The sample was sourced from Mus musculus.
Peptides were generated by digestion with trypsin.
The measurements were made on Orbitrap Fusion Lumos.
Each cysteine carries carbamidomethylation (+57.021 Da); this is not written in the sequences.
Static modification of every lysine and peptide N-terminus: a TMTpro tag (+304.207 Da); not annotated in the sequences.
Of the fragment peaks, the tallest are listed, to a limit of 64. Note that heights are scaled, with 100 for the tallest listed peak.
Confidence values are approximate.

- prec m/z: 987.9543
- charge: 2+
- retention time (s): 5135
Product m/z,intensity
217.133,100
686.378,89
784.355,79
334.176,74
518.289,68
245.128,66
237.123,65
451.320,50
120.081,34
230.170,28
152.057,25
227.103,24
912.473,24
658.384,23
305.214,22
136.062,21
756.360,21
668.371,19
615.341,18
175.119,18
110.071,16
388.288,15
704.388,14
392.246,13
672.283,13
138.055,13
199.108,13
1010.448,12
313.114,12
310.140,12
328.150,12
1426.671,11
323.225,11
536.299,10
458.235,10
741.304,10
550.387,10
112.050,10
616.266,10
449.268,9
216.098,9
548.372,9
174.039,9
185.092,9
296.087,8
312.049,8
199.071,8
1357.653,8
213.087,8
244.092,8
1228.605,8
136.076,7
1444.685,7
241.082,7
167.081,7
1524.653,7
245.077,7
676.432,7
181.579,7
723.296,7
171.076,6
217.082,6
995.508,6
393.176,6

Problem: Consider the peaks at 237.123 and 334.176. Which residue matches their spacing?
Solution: The gap is 97.053, which matches proline (P), residue mass 97.053.

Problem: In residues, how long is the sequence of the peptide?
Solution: Residues: 16.

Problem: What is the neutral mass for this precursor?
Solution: M = (m/z − 1.00728) × 2 = 1973.894 Da.

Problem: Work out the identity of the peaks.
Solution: 237.12 y2 | 334.18 y3 | 392.25 b1 | 449.27 b2 | 616.27 b3 | 784.36 b5 | 1010.45 b7 | 518.29 b3-H3PO4 | 615.34 b4-H3PO4 | 686.38 b5-H3PO4 | 912.47 b7-H3PO4 | 1228.61 b10-H3PO4 | 1357.65 b11-H3PO4 | 1444.69 b12-H3PO4 | 1524.65 b12-H2O | 756.36 a5 | 199.07 int(ES-H2O) | 199.11 int(PE-CO) | 216.10 int(TN) | 217.08 int(ES) | 217.13 int(PF-CO) | 227.10 int(PE) | 244.09 int(NE) | 245.13 int(PF) | 310.14 int(PET-H2O) | 328.15 int(PET) | 672.28 int(PETTNE) | 120.08 Imm-F | 305.21 cleaved tag

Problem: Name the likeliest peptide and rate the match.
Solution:
1. SGS[Phospho]PAPETTNESVPFA	almost certain

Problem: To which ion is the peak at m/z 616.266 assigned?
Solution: mz=616.266; ion=b3; description=the first 3 residues (SGS), charge 1+